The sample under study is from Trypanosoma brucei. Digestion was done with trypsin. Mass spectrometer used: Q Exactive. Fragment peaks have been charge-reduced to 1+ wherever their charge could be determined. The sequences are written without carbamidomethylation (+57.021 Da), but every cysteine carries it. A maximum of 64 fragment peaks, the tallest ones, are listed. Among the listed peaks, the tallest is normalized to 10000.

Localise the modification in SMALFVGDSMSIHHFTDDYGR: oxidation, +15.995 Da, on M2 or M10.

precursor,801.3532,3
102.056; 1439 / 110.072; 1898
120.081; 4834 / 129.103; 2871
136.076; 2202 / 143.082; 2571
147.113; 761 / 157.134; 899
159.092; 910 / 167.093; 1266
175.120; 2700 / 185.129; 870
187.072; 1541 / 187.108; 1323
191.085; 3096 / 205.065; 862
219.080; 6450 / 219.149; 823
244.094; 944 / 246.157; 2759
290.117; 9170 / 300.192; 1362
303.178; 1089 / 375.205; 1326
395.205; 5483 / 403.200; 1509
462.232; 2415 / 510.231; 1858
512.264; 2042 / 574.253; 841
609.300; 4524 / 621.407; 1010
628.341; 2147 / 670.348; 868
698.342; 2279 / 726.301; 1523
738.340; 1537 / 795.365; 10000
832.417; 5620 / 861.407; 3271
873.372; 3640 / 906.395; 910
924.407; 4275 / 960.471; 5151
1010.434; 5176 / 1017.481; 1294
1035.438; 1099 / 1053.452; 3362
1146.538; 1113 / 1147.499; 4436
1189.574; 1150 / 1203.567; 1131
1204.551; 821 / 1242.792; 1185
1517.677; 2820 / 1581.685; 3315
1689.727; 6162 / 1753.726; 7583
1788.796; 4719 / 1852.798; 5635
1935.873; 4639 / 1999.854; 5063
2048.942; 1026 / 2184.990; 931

The assignment to M10 agrees with b(2) at 219.080, b(3) at 290.117 and y(15) at 1753.726, while the assignment to M2 does not. The peptide is SMALFVGDSM(ox)SIHHFTDDYGR, with the modification on M10.

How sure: 99%
Annotated peaks: 175.120 = y(1), 395.205 = y(3), 510.231 = y(4), 726.301 = y(6), 873.372 = y(7), 1010.434 = y(8), 1147.499 = y(9), 574.253 = y(9)²⁺, 1581.685 = y(13), 1753.726 = y(15), 1852.798 = y(16), 1999.854 = y(17), 219.080 = b(2), 290.117 = b(3), 403.200 = b(4), 1517.677 = y(13)-CH4SO, 1689.727 = y(15)-CH4SO, 1788.796 = y(16)-CH4SO, 1935.873 = y(17)-CH4SO, 2048.942 = y(18)-CH4SO, 191.085 = a(2), 375.205 = a(4), 157.134 = internal-AL-CO, 185.129 = internal-AL, 110.072 = imm(H), 120.081 = imm(F), 136.076 = imm(Y)